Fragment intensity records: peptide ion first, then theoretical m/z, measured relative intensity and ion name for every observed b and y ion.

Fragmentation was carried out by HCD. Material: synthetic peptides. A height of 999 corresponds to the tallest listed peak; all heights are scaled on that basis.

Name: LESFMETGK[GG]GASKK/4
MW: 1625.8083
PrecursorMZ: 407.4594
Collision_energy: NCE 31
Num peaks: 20
145.097 240 y4+++
147.113 589 y1
217.142 60 y4++
243.134 819 b2
275.208 150 y2
297.507 40 y8+++
330.166 549 b3
362.240 260 y3
366.722 390 y6++
395.233 529 y7++
433.277 70 y4
445.756 999 y8++
477.234 220 b4
490.298 999 y5
510.278 430 y9++
575.798 310 y10++
732.436 160 y6
789.458 250 y7
890.505 100 y8
1019.548 50 y9

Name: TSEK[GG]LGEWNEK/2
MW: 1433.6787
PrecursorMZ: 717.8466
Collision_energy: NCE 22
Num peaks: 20
147.113 110 y1
189.087 50 b2
276.155 90 y2
390.198 130 y3
559.285 190 y8++
560.267 360 b4
576.278 230 y4
623.807 420 y9++
667.323 200 y10++
673.352 619 b5
705.320 130 y5
730.373 90 b6
762.342 999 y6
859.416 150 b7
875.426 609 y7
1045.495 80 b8
1117.564 200 y8
1159.538 70 b9
1246.606 100 y9
1288.580 90 b10

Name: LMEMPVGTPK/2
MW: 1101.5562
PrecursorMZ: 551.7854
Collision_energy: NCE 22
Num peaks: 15
147.113 10 y1
244.166 70 y2
245.132 490 b2
299.682 30 y6++
345.213 10 y3
374.174 310 b3
402.235 40 y4
429.723 30 y8++
495.243 120 y9++
505.215 120 b4
598.356 509 y6
701.336 10 b6
729.396 250 y7
858.439 999 y8
989.479 120 y9

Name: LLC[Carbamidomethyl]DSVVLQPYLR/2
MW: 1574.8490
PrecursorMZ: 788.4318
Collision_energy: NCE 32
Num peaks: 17
175.119 140 y1
227.175 210 b2
288.203 40 y2
387.206 120 b3
451.266 30 y3
502.233 60 b4
548.319 939 y4
589.265 50 b5
676.378 450 y5
688.333 50 b6
787.402 40 b7
789.462 789 y6
888.530 999 y7
987.599 290 y8
1074.631 350 y9
1189.658 380 y10
1349.688 390 y11

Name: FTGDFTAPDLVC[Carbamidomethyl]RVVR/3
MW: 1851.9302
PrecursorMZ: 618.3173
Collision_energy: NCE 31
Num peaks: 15
175.119 140 y1
249.123 200 b2
306.145 10 b3
421.172 60 b4
451.274 250 y7++
508.787 20 y8++
557.313 230 y9++
592.832 260 y10++
643.356 430 y11++
716.890 539 y12++
774.404 150 y13++
802.914 999 y14++
853.438 300 y15++
901.540 20 y7
1113.620 30 y9